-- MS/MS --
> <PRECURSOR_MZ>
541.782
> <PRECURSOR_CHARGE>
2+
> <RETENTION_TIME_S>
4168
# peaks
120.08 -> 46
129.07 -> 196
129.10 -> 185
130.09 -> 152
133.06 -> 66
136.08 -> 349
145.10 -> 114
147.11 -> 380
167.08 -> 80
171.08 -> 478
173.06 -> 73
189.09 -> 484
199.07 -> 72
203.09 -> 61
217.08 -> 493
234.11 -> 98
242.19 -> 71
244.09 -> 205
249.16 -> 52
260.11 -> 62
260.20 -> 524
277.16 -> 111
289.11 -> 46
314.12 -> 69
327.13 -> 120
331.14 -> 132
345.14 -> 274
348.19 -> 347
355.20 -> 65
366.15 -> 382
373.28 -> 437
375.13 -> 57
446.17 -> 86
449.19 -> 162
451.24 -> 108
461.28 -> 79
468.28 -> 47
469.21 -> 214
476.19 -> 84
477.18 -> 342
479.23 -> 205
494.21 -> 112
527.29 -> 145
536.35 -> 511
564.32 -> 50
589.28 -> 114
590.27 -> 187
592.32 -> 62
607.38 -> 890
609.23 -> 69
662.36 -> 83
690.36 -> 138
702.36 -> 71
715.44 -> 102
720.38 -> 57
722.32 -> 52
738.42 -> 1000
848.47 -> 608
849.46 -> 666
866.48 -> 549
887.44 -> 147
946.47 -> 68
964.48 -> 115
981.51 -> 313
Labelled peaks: 147.11 -> y1, 260.20 -> y2, 373.28 -> y3, 536.35 -> y4, 607.38 -> y5, 738.42 -> y6, 866.48 -> y7, 981.51 -> y8, 217.08 -> b2, 345.14 -> b3, 129.10 -> y1-H2O, 130.09 -> y1-NH3, 242.19 -> y2-H2O, 849.46 -> y7-NH3, 964.48 -> y8-NH3, 199.07 -> b2-H2O, 327.13 -> b3-H2O, 189.09 -> a2, 203.09 -> int(MA), 244.09 -> int(DQ), 249.16 -> int(YL-CO), 260.11 -> int(QM), 277.16 -> int(YL), 331.14 -> int(QMA), 348.19 -> int(AYL), 366.15 -> int(MAY), 375.13 -> int(DQM), 446.17 -> int(DQMA), 461.28 -> int(AYLL), 479.23 -> int(MAYL), 494.21 -> int(QMAY), 136.08 -> Y immonium
Best match: TDQMAYLLK
How sure: 0.99
Molecular formula: C48H79N11O15S
Calculated mass: 1081.5478 Da
Source protein: Glyceraldehyde-3-phosphate dehydrogenase (g.32510, A0A1B6ENF3)
Residues: 95-103
Precursor neutral mass: 1081.549 Da
Residues whose order the peaks leave open: none

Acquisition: Peptides were generated by digestion with trypsin. Instrument: Orbitrap Fusion Lumos.